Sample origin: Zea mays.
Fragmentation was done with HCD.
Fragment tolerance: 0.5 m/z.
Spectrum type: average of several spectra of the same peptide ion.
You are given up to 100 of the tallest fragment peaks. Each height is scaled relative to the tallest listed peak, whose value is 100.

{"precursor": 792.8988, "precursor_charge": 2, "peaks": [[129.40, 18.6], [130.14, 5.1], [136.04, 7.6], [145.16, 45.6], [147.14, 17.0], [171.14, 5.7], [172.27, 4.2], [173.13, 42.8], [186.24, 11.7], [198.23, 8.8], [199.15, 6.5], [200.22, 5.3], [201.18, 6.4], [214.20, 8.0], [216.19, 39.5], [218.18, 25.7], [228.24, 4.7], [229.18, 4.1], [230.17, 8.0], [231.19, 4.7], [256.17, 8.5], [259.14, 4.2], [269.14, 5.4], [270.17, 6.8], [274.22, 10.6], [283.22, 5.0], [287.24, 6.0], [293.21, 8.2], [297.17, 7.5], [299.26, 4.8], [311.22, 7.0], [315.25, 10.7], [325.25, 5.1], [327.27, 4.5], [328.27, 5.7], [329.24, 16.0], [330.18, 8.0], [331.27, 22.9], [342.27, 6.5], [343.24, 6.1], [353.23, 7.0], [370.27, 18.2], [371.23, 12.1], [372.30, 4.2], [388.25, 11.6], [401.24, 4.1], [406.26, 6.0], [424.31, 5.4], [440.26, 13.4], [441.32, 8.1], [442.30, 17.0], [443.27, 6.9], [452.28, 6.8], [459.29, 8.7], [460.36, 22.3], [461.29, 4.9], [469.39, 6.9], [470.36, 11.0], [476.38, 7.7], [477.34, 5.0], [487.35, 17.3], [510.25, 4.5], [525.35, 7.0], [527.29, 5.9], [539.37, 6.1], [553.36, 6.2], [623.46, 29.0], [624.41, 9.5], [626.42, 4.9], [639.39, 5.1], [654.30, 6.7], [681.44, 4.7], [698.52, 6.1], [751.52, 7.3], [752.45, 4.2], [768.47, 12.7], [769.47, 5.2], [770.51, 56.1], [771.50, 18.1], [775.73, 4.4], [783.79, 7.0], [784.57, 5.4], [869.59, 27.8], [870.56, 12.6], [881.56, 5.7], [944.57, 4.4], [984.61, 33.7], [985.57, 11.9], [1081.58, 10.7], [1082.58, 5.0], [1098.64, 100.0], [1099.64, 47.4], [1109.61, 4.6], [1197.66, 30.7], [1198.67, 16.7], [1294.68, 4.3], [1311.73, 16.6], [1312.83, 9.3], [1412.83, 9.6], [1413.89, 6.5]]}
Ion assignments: 130.14 -> y1-NH3; 145.16 -> a2; 147.14 -> y1; 173.13 -> b2; 201.18 -> y2-NH3; 218.18 -> y2; 256.17 -> b3-H2O; 274.22 -> b3; 331.27 -> y3; 370.27 -> b4-H2O; 388.25 -> b4; 442.30 -> y4-H2O; 459.29 -> a5; 460.36 -> y4; 461.29 -> y4 M+1; 469.39 -> b5-H2O; 470.36 -> b5-NH3; 487.35 -> b5; 623.46 -> y5; 624.41 -> y5 M+1; 770.51 -> y6; 771.50 -> y6 M+1; 869.59 -> y7; 870.56 -> y7 M+1; 944.57 -> b9-H2O; 984.61 -> y8; 985.57 -> y8 M+1; 1081.58 -> y9-NH3; 1082.58 -> y9-NH3 M+1; 1098.64 -> y9; 1099.64 -> y9 M+1; 1197.66 -> y10; 1198.67 -> y10 M+1; 1294.68 -> y11-NH3; 1311.73 -> y11; 1312.83 -> y11 M+1; 1412.83 -> y12; 1413.89 -> y12 M+1
Proposed peptide: TATNVNDVFYEIAK
Chance of being right: 99%
Mods: none | Chemical formula: C71H109N17O24 | Intensity explained: 63% | Order not fixed by the main ion series: T1-A2